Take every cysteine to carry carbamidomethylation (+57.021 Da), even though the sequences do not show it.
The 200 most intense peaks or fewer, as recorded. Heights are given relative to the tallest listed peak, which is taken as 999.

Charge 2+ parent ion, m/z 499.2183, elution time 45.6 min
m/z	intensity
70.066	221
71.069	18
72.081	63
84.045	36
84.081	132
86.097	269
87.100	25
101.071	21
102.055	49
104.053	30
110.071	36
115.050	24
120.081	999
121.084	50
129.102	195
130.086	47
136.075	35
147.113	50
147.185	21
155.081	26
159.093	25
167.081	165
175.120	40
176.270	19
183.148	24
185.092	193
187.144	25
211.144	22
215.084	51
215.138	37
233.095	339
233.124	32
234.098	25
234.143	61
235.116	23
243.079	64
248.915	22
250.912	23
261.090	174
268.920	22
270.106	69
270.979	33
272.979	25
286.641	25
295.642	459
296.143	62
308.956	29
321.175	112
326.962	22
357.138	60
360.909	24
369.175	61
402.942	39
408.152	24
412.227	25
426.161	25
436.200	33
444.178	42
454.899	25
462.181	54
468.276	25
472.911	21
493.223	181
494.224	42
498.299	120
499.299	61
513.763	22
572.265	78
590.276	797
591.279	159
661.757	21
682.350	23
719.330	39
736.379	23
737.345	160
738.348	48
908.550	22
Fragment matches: y1 +K = 147.113, y2 +S = 234.143, y3 +S = 321.175, y4 +D = 436.200, y5 +G = 493.223, y6 +P = 590.276, y6^2 = 295.642, y7 +F = 737.345, y7^2 = 369.175, b2 +EM = 261.090, y1-H2O = 129.102, y1-NH3 = 130.086, y6-H2O = 572.265, y7-H2O = 719.330, b2-H2O = 243.079, a1 = 102.055, a2 = 233.095, PG internal = 155.081, PGD internal = 270.106, PGDS internal = 357.138, Imm-P = 70.066, Imm-E-H2O = 84.045, Imm-K-NH3 = 84.081, Imm-M = 104.053, Imm-F = 120.081, Imm-P iso1 = 71.069, Imm-F iso1 = 121.084, a2 iso1 = 234.098, y6^2 iso1 = 296.143, y5 iso1 = 494.224, y6 iso1 = 591.279, y7 iso1 = 738.348
Call: EMFPGDSSK
Match confidence: very high
Mods: none | Formula: C42H64N10O16S | Order taken from the database: E1-M2

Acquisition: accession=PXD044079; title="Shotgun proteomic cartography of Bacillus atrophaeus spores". The sample was prepared from Bacillus atrophaeus ATCC 9372. The sample: strain: ATCC 9372; material: spores; extract: SDS-PAGE single band, trypsin digest. Proteolysis was carried out with trypsin. Measurements were performed with Q Exactive HF as the instrument.